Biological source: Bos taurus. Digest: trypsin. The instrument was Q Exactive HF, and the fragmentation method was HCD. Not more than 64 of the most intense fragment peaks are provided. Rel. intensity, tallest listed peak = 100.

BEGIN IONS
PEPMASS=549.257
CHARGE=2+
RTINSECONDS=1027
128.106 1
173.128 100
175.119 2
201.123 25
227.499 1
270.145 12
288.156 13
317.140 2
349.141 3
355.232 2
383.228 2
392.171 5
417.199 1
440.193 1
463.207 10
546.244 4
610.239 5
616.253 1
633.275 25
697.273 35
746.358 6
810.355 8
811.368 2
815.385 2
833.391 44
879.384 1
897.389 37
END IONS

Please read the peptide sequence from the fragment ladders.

The precursor ion (m/z 549.257, charge 2+) has a neutral mass of 1096.499 Da.

The y ladder begins at 19.018 (water plus a proton) and is read from the C-terminus:
y1 175.119: +156.101 = R
y3 392.171: +217.052 = tentatively C(+57.02) + G, order unknown
y4 463.207: +71.036 = A
y5 610.239: +147.032 = M(+15.99)
y6 697.273: +87.034 = S
y7 810.355: +113.082 = L/I
y8 897.389: +87.034 = S
End of the y ladder to MH+: 200.12 = tentatively L/I + S, or T + V, order unknown

b fragments, read from the N-terminus, starting with one proton (1.007):
b2 201.123: +200.116 = tentatively L/I + S, or T + V, order unknown
b3 288.156: +87.033 = S

From these steps alone: [200.116]SLSM(ox)A[217.052]R. Leu and Ile weigh the same, so both are written L.

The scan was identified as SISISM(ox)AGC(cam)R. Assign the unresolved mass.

SI accounts for the 200.116 gap (calc. 200.116).
GC(cam) accounts for the 217.052 gap (calc. 217.052).
Whole peptide: calculated 1096.501 Da, measured 1096.499.

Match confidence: 0.99
Matched peaks: 173.128 [a2], 175.119 [y1], 201.123 [b2], 270.145 [b3-H2O], 288.156 [b3], 317.140 [y2-H2O], 349.141 [y6^2], 383.228 [b4-H2O], 392.171 [y3], 440.193 [y8-H2O^2], 463.207 [y4], 546.244 [y5-CH4SO], 610.239 [y5], 633.275 [y6-CH4SO], 697.273 [y6], 746.358 [y7-CH4SO], 810.355 [y7], 833.391 [y8-CH4SO], 879.384 [y8-H2O], 897.389 [y8]